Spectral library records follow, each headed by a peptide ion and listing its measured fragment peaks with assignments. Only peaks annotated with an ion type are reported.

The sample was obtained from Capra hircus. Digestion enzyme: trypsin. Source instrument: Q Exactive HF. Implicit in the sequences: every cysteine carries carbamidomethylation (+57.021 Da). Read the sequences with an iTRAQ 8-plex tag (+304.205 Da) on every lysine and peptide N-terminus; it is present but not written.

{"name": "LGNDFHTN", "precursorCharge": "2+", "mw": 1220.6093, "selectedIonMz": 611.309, "peakList": [[851.452,124,"b5"],[823.456,109,"a5"],[704.385,439,"b4"],[589.357,55,"b3"],[500.226,22,"y4-H2O"],[494.759,14,"b6++"],[475.317,47,"b2"],[418.293,170,"b1"],[390.299,23,"a1"],[386.182,19,"internal FHT"],[371.168,36,"y3"],[354.143,16,"y3-NH3"],[353.157,90,"y3-H2O"],[305.209,55,"tag ion"],[287.099,21,"internal GND"],[285.135,95,"internal FH"],[257.139,20,"internal FH-CO"],[239.114,78,"internal HT"],[234.108,41,"y2"],[221.103,14,"internal HT-H2O"],[217.082,36,"y2-NH3"],[133.061,49,"y1"],[110.071,999,"imm(H)"]]}
Confidence: 0.99